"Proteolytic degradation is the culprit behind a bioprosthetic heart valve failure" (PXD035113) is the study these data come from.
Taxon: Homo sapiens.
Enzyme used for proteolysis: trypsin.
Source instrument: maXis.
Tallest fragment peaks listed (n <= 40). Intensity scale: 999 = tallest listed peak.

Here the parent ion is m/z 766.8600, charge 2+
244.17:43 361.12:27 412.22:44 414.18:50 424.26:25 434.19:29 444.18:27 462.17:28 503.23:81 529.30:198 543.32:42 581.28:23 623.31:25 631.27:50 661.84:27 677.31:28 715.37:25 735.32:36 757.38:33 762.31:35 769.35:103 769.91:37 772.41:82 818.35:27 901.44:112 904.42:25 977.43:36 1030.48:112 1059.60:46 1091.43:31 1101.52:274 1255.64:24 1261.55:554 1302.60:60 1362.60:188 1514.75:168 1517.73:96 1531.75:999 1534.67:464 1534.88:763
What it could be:
* [Carbamidomethyl]-ITC[Carbamidomethyl]AEEGWSPTPK 80%
Peaks accounted for: 244.17: y2 | 361.12: internal-C[Carbamidomethyl]AE | 414.18: b3-H2O | 424.26: y4-H2O | 462.17: internal-TC[Carbamidomethyl]AE | 503.23: b4 | 529.30: y5 | 631.27: y11^2+ | 715.37: y6 | 772.41: y7 | 818.35: b7 | 901.44: y8 | 1030.48: y9 | 1091.43: b9 | 1101.52: y10 | 1261.55: y11 | 1362.60: y12